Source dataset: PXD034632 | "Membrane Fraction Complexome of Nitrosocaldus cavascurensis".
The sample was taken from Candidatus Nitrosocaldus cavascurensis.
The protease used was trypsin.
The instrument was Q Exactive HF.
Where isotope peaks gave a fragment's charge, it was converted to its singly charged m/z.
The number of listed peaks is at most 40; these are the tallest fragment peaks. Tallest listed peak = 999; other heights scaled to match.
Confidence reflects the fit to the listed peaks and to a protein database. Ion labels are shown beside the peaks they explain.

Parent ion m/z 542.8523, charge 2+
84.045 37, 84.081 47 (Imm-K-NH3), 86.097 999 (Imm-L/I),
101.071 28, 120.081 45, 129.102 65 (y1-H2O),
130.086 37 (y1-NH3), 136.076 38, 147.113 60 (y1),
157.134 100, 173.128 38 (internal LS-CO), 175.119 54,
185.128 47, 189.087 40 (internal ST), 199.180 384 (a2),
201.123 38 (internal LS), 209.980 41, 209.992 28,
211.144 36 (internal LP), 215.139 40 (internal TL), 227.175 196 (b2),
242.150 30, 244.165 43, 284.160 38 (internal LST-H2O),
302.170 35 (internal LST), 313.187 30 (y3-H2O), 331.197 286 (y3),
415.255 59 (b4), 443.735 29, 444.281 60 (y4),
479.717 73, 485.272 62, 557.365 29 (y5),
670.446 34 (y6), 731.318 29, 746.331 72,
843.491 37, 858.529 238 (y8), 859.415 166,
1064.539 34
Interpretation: ILSTLLLPSK
Probability: 99%
Formula: C51H93N11O14; Share of listed intensity explained: 74%; Bond coverage: 6 of 9; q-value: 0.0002; Protein match: ATPase component (HGP, A0A2K5AS36); Position in protein: 52-61; Taxon: Candidatus Nitrosocaldus; Measured neutral mass: 1083.690 Da; Residues whose order the peaks leave open: S3-T4, P8-S9